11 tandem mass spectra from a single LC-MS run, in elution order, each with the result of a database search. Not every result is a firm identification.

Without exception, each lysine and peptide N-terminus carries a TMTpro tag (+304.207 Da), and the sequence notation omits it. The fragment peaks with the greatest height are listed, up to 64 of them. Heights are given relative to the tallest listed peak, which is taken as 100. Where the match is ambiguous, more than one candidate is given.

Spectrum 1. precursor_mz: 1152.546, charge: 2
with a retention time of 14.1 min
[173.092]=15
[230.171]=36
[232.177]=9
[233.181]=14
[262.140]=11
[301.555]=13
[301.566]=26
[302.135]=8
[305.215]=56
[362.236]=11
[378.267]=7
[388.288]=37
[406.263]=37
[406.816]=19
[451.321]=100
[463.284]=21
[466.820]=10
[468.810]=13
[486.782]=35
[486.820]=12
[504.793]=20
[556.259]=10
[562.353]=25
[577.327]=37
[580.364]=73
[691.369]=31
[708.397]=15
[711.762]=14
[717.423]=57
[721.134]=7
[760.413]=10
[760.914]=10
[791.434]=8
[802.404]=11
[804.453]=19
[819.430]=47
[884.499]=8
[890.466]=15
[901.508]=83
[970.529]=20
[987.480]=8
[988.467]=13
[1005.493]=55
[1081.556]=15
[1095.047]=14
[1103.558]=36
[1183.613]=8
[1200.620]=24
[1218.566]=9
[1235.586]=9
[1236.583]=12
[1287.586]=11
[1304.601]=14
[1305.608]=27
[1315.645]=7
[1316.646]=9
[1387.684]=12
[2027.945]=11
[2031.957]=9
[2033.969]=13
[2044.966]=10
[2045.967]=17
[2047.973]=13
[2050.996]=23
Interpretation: TGNNQADTES[+79.9663]PSHEK at M+1
Match probability: 99%
Other possibilities: n/a
Molecular formula: C79[13C]14H150N23[15N]4O38P
Explained intensity: 60%
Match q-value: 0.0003
Assigned peaks: 451.321: y1+, 901.508: y5+, 580.364: y2+, 717.423: y3+, 305.215: cleaved tag, 1005.493: b7+, 819.430: b5+, 406.263: b1+, 577.327: b3+, 691.369: b4+, 1305.608: b10-H3PO4+ isotope, 562.353: y2-H2O+, 1200.620: y8-H3PO4+, 463.284: b2+, 970.529: y6-H3PO4+, 804.453: y4+, 890.466: b6+, 1304.601: b10-H3PO4+, 988.467: b7-NH3+, 1236.583: b9+ isotope, 802.404: b5-NH3+, 1235.586: b9+, 1316.646: y9-H3PO4+ isotope, 1218.566: b9-NH3+, 987.480: b7-H2O+, 791.434: a5+, 378.267: a1+, 1315.645: y9-H3PO4+

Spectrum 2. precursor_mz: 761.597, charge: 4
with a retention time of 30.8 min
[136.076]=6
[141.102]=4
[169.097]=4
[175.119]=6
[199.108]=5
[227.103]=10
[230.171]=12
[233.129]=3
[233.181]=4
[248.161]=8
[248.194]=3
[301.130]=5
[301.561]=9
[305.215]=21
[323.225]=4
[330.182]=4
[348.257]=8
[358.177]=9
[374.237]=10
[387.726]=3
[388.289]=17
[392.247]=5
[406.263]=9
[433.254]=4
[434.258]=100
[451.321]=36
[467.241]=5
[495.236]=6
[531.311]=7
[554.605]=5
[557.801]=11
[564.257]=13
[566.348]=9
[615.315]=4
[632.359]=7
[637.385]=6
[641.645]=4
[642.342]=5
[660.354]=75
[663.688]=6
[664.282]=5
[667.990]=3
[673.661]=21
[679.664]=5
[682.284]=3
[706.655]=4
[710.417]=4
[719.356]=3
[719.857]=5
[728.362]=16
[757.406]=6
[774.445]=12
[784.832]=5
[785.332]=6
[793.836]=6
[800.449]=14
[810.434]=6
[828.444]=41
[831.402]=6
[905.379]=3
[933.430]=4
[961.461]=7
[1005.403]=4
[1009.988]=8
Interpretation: EPEPAPPYHS[+79.9663]PEDS[+79.9663]RDHADK at M+1
Match probability: 80%
Other possibilities: EPEPAPPY[+79.9663]HSPEDS[+79.9663]RDHADK at M+1, probability 15%
Assigned peaks for the first candidate: 434.258: b1+, 660.354: b3+, 828.444: b5+, 451.321: y1+, 305.215: cleaved tag, 728.362: y10-H3PO4++, 800.449: a5+, 774.445: y4+, 557.801: y7-H3PO4++, 227.103: int PE, 406.263: a1+, 358.177: int PPY, 566.348: y2+, 632.359: a3+, 531.311: b2+, 136.076: imm Y, 495.236: int PPYH, 757.406: b4+, 637.385: y3+, 810.434: b5-H2O+, 199.108: int PE-CO, 642.342: b3-H2O+, 301.130: int YH, 169.097: int PA, 141.102: int PA-CO, 615.315: y8-H3PO4++, 387.726: y4++

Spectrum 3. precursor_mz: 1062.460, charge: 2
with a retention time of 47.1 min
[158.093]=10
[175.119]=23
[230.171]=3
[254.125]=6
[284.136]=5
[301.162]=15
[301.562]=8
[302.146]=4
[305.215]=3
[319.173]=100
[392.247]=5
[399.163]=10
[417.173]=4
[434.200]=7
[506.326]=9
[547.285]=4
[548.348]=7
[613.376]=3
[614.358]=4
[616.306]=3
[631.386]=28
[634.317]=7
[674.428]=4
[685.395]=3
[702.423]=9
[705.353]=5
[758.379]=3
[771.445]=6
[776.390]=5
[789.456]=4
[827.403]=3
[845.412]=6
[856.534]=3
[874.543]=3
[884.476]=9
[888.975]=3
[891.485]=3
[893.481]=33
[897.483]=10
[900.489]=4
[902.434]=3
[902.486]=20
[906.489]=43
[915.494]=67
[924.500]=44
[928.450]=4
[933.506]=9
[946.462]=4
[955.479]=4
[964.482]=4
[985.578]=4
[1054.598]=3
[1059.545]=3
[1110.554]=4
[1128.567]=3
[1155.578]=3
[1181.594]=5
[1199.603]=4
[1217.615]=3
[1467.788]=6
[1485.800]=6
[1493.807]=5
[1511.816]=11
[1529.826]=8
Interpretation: SRT[+79.9663]AS[+79.9663]LTS[+79.9663]AASIDGSR
Match probability: 85%
Other possibilities: SRT[+79.9663]ASLT[+79.9663]S[+79.9663]AASIDGSR, probability 5%
Molecular formula: C70[13C]7H138N23[15N]2O38P3
Explained intensity: 39%
Assigned peaks for the first candidate: 319.173: y3+, 631.386: b3-H3PO4+, 175.119: y1+, 301.162: y3-H2O+, 158.093: y1-NH3+, 702.423: b4-H3PO4+, 548.348: b2+, 634.317: y6+, 434.200: y4+, 845.412: y9-H3PO4+, 705.353: y7+, 776.390: y8+, 392.247: b1+, 302.146: y3-NH3+, 417.173: y4-NH3+, 547.285: y5+, 946.462: y10-H3PO4+, 305.215: cleaved tag, 616.306: y6-H2O+, 758.379: y8-H2O+, 1059.545: y11-H3PO4+

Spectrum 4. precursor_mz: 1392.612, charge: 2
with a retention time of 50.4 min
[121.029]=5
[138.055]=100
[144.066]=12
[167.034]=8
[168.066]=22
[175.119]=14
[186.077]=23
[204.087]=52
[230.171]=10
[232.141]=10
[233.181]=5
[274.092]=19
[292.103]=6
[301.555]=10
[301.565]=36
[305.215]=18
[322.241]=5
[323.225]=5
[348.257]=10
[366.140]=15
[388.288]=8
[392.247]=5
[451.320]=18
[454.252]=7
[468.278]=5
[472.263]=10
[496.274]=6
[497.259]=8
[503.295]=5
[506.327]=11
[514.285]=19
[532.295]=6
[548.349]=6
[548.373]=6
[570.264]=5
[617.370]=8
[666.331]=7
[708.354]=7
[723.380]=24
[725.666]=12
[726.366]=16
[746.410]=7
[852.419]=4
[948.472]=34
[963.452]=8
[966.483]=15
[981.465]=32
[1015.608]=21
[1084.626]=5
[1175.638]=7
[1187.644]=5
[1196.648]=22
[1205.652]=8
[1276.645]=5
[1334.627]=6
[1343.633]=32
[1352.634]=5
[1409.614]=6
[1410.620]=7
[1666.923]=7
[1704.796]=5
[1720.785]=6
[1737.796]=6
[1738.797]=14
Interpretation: SRS[+79.9663]ESDLSQPESDEEGYALSGR at M+1
Match probability: 65%
Other possibilities: SRSES[+79.9663]DLSQPESDEEGYALSGR at M+1, probability 15%; SRSESDLS[+79.9663]QPESDEEGYALSGR at M+1, probability 5%
Assigned peaks for the first candidate: 948.472: b6-H3PO4+, 981.465: y9+, 723.380: y7+, 305.215: cleaved tag, 1738.797: y16+ isotope, 175.119: y1+, 232.141: y2+, 963.452: y9-H2O+, 617.370: b3-H3PO4+, 1410.620: y13+ isotope, 746.410: b4-H3PO4+, 1409.614: y13+, 548.349: b2+, 1737.796: y16+, 392.247: b1+, 1276.645: b9-H3PO4+, 1704.796: b13-H3PO4+, 503.295: y5+, 852.419: y8+

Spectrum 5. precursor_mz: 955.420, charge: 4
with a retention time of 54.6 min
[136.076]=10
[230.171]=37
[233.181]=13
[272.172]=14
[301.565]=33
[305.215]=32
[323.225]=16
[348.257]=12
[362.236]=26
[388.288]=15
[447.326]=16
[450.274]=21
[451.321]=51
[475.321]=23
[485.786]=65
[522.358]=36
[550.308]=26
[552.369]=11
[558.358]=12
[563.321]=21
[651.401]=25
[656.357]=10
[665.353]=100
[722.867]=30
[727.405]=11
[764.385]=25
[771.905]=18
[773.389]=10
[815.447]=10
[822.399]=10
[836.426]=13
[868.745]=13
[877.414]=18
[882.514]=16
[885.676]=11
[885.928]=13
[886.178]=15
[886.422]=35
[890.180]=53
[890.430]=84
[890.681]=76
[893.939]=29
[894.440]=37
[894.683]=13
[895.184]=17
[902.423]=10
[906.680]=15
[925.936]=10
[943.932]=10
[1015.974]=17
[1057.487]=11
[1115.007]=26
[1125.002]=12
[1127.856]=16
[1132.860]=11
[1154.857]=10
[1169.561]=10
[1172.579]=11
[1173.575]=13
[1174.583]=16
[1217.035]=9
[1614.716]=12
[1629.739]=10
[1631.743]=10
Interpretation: GLM[+15.9949]AGGRPEGQYS[+79.9663]EDEDT[+79.9663]DTEEYREAK at M+1
Match probability: 80%
Other possibilities: GLM[+15.9949]AGGRPEGQY[+79.9663]SEDEDT[+79.9663]DTEEYREAK at M+1, probability 5%
Assigned peaks for the first candidate: 665.353: y8++, 485.786: y5++, 451.321: y1+, 522.358: y2+, 886.422: y12-H3PO4++, 305.215: cleaved tag, 722.867: y9++, 362.236: b1+, 550.308: y6++, 764.385: y10-H3PO4++, 651.401: y3+, 475.321: b2+, 447.326: a2+, 558.358: b3-CH4SO+, 136.076: imm Y, 925.936: b15-H3PO4++, 943.932: y13-H3PO4++

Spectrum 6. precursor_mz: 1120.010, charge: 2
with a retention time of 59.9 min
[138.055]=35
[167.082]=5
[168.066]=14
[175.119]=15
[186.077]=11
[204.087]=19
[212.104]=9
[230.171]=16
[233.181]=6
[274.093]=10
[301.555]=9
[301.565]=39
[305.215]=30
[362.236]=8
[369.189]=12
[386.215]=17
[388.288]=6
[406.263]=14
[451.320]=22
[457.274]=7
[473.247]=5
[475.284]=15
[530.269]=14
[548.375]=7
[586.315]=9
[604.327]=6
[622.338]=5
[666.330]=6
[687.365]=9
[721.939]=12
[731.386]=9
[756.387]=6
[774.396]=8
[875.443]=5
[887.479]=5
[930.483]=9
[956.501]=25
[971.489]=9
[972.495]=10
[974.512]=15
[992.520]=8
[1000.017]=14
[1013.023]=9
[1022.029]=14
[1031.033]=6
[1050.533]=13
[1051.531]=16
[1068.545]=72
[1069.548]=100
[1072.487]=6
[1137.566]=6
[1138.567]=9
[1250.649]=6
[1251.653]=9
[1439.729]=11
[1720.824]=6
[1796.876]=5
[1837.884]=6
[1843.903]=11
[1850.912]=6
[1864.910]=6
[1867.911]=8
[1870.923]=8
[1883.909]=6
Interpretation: TSET[+79.9663]SIS[+79.9663]PPGSSIGSPNR at M+1
Match probability: 55%
Other possibilities: TSETS[+79.9663]IS[+79.9663]PPGSSIGSPNR at M+1, probability 30%; TS[+79.9663]ETSIS[+79.9663]PPGSSIGSPNR at M+1, probability 10%
Assigned peaks for the first candidate: 1069.548: y11+ isotope, 1068.545: y11+, 305.215: cleaved tag, 386.215: y3+, 1051.531: y11-H2O+ isotope, 475.284: b2-H2O+, 175.119: y1+, 406.263: b1+, 530.269: y5+, 1050.533: y11-H2O+, 369.189: y3-NH3+, 972.495: y10+ isotope, 1138.567: y12-H3PO4+ isotope, 971.489: y10+, 1251.653: y13-H3PO4+ isotope, 604.327: b3-H2O+, 1072.487: b7-H3PO4+, 1250.649: y13-H3PO4+, 1137.566: y12-H3PO4+, 622.338: b3+, 473.247: y4+

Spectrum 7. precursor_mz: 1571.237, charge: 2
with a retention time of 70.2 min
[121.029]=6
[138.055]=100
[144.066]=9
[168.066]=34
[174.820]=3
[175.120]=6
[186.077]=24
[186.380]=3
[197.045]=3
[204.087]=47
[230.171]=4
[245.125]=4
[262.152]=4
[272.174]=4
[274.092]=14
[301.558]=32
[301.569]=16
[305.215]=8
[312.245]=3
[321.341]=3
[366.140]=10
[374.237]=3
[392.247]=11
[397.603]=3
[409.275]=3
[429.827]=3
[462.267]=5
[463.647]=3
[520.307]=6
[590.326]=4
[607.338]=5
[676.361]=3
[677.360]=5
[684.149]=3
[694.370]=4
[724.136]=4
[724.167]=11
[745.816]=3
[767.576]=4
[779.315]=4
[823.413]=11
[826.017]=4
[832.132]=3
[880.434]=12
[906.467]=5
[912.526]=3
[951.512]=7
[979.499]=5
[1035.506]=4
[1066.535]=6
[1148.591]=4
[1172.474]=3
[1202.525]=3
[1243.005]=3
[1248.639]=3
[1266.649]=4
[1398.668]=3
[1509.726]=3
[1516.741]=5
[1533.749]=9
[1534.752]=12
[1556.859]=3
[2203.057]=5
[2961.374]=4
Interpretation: SQSSEGVSSLSSS[+79.9663]PSNSLETQSQSLSR at M+1
Match probability: 70%
Other possibilities: SQSSEGVSSLSS[+79.9663]SPSNSLETQSQSLSR at M+1, probability 15%; SQSSEGVSSLS[+79.9663]SSPSNSLETQSQSLSR at M+1, probability 10%
Assigned peaks for the first candidate: 880.434: b6+, 1534.752: y14+ isotope, 823.413: b5+, 392.247: b1+, 1533.749: y14+, 305.215: cleaved tag, 951.512: a7+, 520.307: b2+, 175.120: y1+, 1066.535: b8+, 979.499: b7+, 906.467: y8+, 677.360: y6+, 607.338: b3+, 462.267: y4+, 262.152: y2+, 694.370: b4+, 245.125: y2-NH3+, 1148.591: y10+, 590.326: y5+, 1266.649: b10+, 1035.506: y9+, 1248.639: b10-H2O+, 676.361: b4-H2O+, 1509.726: b13-H3PO4+

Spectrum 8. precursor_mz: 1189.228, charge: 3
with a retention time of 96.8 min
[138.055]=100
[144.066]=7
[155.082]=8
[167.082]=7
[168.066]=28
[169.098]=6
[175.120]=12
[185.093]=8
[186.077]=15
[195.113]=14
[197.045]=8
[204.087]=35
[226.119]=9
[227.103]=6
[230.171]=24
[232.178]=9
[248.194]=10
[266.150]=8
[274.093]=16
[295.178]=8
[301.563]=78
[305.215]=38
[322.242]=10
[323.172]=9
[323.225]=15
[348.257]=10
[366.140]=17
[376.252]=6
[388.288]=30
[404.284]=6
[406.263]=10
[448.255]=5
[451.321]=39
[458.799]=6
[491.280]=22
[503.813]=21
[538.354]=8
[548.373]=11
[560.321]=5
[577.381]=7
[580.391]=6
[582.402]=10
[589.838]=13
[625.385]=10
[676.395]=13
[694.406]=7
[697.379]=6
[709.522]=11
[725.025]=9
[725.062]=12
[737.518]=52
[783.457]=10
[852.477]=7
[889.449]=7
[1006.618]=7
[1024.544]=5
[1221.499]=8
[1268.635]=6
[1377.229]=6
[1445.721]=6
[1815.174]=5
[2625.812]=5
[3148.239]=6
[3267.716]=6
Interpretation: KPGDGDSFYSDFPPGGS[+79.9663]TNS[+79.9663]ASSSK at M+1
Match probability: 20%
Other possibilities: KPGDGDSFY[+79.9663]SDFPPGGSTNS[+79.9663]ASSSK at M+1, probability 15%; KPGDGDSFYSDFPPGGST[+79.9663]NS[+79.9663]ASSSK at M+1, probability 15%; KPGDGDSFYS[+79.9663]DFPPGGSTNS[+79.9663]ASSSK at M+1, probability 10%
Assigned peaks for the first candidate: 737.518: b1+, 451.321: y1+, 305.215: cleaved tag, 503.813: b4++, 589.838: b6++, 709.522: a1+, 783.457: y5+, 625.385: y3+, 538.354: y2+, 852.477: y6-H3PO4+, 889.449: b11++, 694.406: y4-H2O+, 1006.618: b4+

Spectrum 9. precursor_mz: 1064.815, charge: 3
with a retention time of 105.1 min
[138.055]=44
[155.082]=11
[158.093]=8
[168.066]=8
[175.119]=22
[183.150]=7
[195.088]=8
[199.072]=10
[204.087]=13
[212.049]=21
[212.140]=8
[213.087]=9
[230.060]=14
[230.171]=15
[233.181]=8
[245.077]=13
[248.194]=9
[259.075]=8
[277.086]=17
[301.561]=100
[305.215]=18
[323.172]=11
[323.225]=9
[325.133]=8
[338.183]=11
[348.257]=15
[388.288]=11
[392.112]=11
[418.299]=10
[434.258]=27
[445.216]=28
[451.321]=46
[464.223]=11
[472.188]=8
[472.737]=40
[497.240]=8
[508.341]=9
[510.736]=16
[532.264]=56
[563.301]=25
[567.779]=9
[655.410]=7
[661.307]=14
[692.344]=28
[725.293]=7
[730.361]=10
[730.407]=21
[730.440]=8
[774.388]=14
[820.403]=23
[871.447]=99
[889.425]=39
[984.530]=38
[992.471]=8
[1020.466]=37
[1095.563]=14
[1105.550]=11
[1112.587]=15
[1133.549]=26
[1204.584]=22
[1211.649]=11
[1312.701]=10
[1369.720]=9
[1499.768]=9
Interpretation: EEEQS[+79.9663]MLAM[+15.9949]EDEGTVQLPLEGHYR at M+1
Match probability: 99%
Other possibilities: n/a
Molecular formula: C125[13C]7H209N32[15N]2O51PS2
Explained intensity: 51%
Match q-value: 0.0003
Assigned peaks: 871.447: y7+, 532.264: y4+, 889.425: b5-H3PO4+, 984.530: y8+, 1020.466: b6-H3PO4+, 692.344: b3+, 434.258: b1+, 1133.549: b7-H3PO4+, 563.301: b2+, 820.403: b4+, 175.119: y1+, 1204.584: b8-H3PO4+, 305.215: cleaved tag, 277.086: int M[+15.9949]E, 1112.587: y9+, 661.307: y5+, 1095.563: y9-NH3+, 774.388: y6+, 245.077: int ED, 392.112: int M[+15.9949]ED, 1211.649: y10+, 338.183: y2+, 1312.701: y11+, 1369.720: y12+, 259.075: int M[+15.9949]E-H2O, 158.093: y1-NH3+, 195.088: int GH

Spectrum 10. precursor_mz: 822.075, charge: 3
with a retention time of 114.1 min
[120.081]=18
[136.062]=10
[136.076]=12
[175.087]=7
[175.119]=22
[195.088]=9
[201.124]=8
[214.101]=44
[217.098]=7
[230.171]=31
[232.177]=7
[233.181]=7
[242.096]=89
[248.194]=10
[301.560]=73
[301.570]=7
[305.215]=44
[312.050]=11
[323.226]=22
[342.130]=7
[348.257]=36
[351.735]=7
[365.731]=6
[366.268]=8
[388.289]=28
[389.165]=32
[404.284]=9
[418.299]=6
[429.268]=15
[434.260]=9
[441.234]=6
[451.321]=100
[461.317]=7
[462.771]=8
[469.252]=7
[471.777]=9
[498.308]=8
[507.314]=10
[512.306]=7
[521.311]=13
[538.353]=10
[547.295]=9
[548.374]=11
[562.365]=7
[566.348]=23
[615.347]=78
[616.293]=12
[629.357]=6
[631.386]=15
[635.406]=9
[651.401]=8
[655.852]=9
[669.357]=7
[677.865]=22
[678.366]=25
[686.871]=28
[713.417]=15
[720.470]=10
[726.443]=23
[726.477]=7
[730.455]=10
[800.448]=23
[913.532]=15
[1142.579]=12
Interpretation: RTS[+79.9663]VHGVS[+79.9663]FDISFDK at M+1
Match probability: 75%
Other possibilities: RTS[+79.9663]VHGVSFDIS[+79.9663]FDK at M+1, probability 15%
Assigned peaks for the first candidate: 451.321: y1+, 305.215: cleaved tag, 566.348: y2+, 800.448: y4+, 120.081: imm F, 713.417: y3+, 913.532: y5+, 631.386: b3-H3PO4+, 730.455: b4-H3PO4+, 434.260: b5-H3PO4++, 462.771: b6-H3PO4++, 461.317: b1+, 512.306: b7-H3PO4++, 562.365: b2+, 365.731: b4-H3PO4++

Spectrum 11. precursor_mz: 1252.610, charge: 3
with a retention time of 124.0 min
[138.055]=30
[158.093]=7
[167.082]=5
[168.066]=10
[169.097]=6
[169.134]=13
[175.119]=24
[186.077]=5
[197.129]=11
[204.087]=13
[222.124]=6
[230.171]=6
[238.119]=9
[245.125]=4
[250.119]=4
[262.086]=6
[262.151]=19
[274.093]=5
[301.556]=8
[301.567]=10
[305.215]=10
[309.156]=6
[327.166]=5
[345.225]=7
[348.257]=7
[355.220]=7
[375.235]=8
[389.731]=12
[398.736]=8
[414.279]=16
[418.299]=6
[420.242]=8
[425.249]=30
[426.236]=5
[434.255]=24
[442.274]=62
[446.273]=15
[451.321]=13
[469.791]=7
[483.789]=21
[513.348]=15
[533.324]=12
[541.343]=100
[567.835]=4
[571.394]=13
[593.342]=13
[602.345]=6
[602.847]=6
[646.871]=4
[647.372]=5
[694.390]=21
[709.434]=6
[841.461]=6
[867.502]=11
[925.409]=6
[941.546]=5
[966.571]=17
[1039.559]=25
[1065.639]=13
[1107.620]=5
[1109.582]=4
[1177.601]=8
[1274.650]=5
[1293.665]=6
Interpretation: HVPASAVVS[+79.9663]SAM[+15.9949]NSAPVLGTS[+79.9663]PSSPTFTFALSR at M+2
Match probability: 25%
Other possibilities: HVPASAVVS[+79.9663]SAM[+15.9949]NSAPVLGTSPSS[+79.9663]PTFTFALSR at M+2, probability 20%; HVPASAVVS[+79.9663]SAM[+15.9949]NS[+79.9663]APVLGTSPSSPTFTFALSR at M+2, probability 15%; HVPASAVVS[+79.9663]SAM[+15.9949]NSAPVLGT[+79.9663]SPSSPTFTFALSR at M+2, probability 10%
Assigned peaks for the first candidate: 541.343: b2+, 442.274: b1+, 425.249: b6-H2O++, 1039.559: y9+, 434.255: b6++, 175.119: y1+, 694.390: y6+, 483.789: b7++, 262.151: y2+, 966.571: b7+, 414.279: a1+, 446.273: y4+, 513.348: a2+, 1065.639: b8+, 169.134: int VP-CO, 593.342: y5+, 533.324: b8++, 389.731: b5-H2O++, 197.129: int VP, 867.502: b6+, 305.215: cleaved tag, 375.235: y3+, 398.736: b5++, 355.220: b4++, 158.093: y1-NH3+, 841.461: y7+, 169.097: int PA, 709.434: b4+, 262.086: int M[+15.9949]N, 327.166: int PASA, 426.236: int PASAV, 647.372: b11-H3PO4++ isotope, 646.871: b11-H3PO4++, 245.125: y2-NH3+, 567.835: b9-H3PO4++

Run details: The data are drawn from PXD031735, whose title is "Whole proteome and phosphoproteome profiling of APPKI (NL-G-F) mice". Species of origin: Mus musculus. Conditions of this sample: material: brain. Proteolysis: trypsin. Acquired on Q Exactive HF with HCD.